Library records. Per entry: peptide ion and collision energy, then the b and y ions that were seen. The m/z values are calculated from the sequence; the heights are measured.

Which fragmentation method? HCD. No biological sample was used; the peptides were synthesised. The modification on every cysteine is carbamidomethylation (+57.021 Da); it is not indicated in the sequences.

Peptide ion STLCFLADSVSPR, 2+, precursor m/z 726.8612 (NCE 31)
1. 175.119|0.09 [y1]
2. 189.087|0.18 [b2]
3. 272.172|0.23 [y2]
4. 302.171|0.09 [b3]
5. 359.204|0.28 [y3]
6. 458.272|0.10 [y4]
7. 462.202|0.09 [b4]
8. 545.304|0.46 [y5]
9. 576.279|0.04 [y10++]
10. 609.270|0.05 [b5]
11. 660.331|0.48 [y6]
12. 722.354|0.03 [b6]
13. 731.368|1.00 [y7]
14. 793.391|0.01 [b7]
15. 844.452|0.80 [y8]
16. 991.521|0.75 [y9]
17. 1151.551|0.46 [y10]
18. 1264.635|0.09 [y11]

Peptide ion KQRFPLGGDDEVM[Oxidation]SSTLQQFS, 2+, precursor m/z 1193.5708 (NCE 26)
1. 106.050|0.02 [y1]
2. 253.118|0.06 [y2]
3. 257.161|0.02 [b2]
4. 381.177|0.10 [y3]
5. 413.262|0.08 [b3]
6. 509.235|0.13 [y4]
7. 560.330|0.17 [b4]
8. 622.320|0.05 [y5]
9. 657.383|0.02 [b5]
10. 723.367|0.04 [y6]
11. 745.359|0.01 [b13++]
12. 770.467|0.15 [b6]
13. 810.399|0.02 [y7]
14. 827.489|0.05 [b7]
15. 832.391|0.02 [b15++]
16. 882.915|0.05 [b16++]
17. 897.431|0.03 [y8]
18. 939.457|0.20 [b17++]
19. 999.537|0.20 [b9]
20. 1003.486|0.62 [b18++]
21. 1044.467|0.07 [y9]
22. 1067.515|0.79 [b19++]
23. 1114.564|0.22 [b10]
24. 1129.523|0.10 [y20++]
25. 1141.050|1.00 [b20++]
26. 1143.535|0.05 [y10]
27. 1243.607|0.05 [b11]
28. 1272.578|0.04 [y11]
29. 1342.675|0.05 [b12]
30. 1489.710|0.02 [b13]

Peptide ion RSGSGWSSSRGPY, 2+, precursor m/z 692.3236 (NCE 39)
1. 182.081|0.05 [y1]
2. 244.140|0.05 [b2]
3. 279.134|1.00 [y2]
4. 301.162|0.03 [b3]
5. 316.151|0.03 [b6++]
6. 336.155|0.35 [y3]
7. 388.194|0.05 [b4]
8. 445.215|0.15 [b5]
9. 492.257|0.07 [y4]
10. 524.750|0.42 [b10++]
11. 553.260|0.08 [b11++]
12. 579.289|0.09 [y5]
13. 601.787|0.13 [b12++]
14. 614.273|0.10 [y12++]
15. 631.295|0.21 [b6]
16. 666.321|0.13 [y6]
17. 718.327|0.19 [b7]
18. 753.353|0.26 [y7]
19. 805.359|0.15 [b8]
20. 892.391|0.31 [b9]
21. 939.432|0.08 [y8]
22. 996.453|0.13 [y9]
23. 1083.485|0.06 [y10]
24. 1140.507|0.21 [y11]
25. 1227.539|0.28 [y12]

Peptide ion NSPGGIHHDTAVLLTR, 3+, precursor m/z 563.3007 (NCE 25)
1. 202.082|0.18 [b2]
2. 389.251|0.02 [y3]
3. 502.335|0.04 [y4]
4. 513.291|0.03 [y9++]
5. 581.820|0.03 [y10++]
6. 593.784|0.01 [b12++]
7. 601.403|0.02 [y5]
8. 666.873|0.03 [y12++]
9. 672.440|0.02 [y6]
10. 695.383|0.09 [y13++]
11. 743.910|1.00 [y14++]
12. 773.488|0.02 [y7]
13. 787.426|0.02 [y15++]
14. 888.515|0.02 [y8]
15. 1025.574|0.02 [y9]

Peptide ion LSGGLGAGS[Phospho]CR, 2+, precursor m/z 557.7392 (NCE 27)
1. 175.119|0.10 [y1]
2. 201.123|0.36 [b2]
3. 315.166|0.51 [b4]
4. 335.150|0.17 [y2]
5. 344.118|0.04 [y6++]
6. 400.660|0.06 [y7++]
7. 428.250|0.20 [b5]
8. 429.170|0.09 [y8++]
9. 457.681|0.09 [y9++]
10. 501.197|0.10 [y10++]
11. 556.309|0.04 [b7]
12. 559.169|0.20 [y4]
13. 630.207|0.21 [y5]
14. 687.228|1.00 [y6]
15. 800.312|0.11 [y7]
16. 857.334|0.11 [y8]
17. 914.355|0.52 [y9]
18. 1001.387|0.32 [y10]

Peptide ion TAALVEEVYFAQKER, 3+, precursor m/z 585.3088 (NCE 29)
1. 173.092|0.17 [b2]
2. 175.119|0.04 [y1]
3. 244.129|0.13 [b3]
4. 304.162|0.02 [y2]
5. 357.213|0.03 [b4]
6. 432.257|0.02 [y3]
7. 471.246|0.02 [y7++]
8. 520.780|0.03 [y8++]
9. 560.315|0.02 [y4]
10. 585.301|1.00 [y9++]
11. 631.352|0.05 [y5]
12. 649.822|0.16 [y10++]
13. 699.357|0.23 [y11++]
14. 714.367|0.02 [b7]
15. 755.899|0.12 [y12++]
16. 778.421|0.07 [y6]
17. 791.417|0.26 [y13++]
18. 813.435|0.03 [b8]
19. 826.936|0.03 [y14++]
20. 941.484|0.12 [y7]
21. 1040.552|0.04 [y8]
22. 1169.595|0.03 [y9]
23. 1298.638|0.04 [y10]